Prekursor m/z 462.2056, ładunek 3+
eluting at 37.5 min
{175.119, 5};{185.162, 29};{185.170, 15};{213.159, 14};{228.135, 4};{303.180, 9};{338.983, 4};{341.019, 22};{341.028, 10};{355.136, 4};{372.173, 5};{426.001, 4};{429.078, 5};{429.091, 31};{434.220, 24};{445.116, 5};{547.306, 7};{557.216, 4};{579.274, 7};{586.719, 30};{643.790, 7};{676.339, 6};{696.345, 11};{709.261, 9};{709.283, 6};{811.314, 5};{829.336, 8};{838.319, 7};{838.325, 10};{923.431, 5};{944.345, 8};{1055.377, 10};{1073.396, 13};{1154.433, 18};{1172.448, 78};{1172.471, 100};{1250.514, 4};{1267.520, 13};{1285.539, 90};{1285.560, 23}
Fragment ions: y1 175.119; a2 185.162; b2 213.159; y2 303.180; y3 434.220; y4 547.306; y5 676.339; b6 709.261; b7 838.319; y7 944.345; y8-H2O 1055.377; y8 1073.396; y9-H2O 1154.433; y9 1172.448; y10-H2O 1267.520; y10 1285.539
Proposed peptide: VLVEDDEIMQR and a calcium ion in place of two protons (+37.947 Da), position not fixed by the fragments
Confidence in the match: 90%
Alternatives: none found

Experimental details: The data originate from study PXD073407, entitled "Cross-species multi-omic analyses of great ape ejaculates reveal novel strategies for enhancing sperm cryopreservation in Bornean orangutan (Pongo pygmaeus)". The study's record names Pan troglodytes and Pongo pygmaeus. Sample details: material: seminal plasma. Proteolytic enzyme: trypsin. MS instrument: Orbitrap Fusion.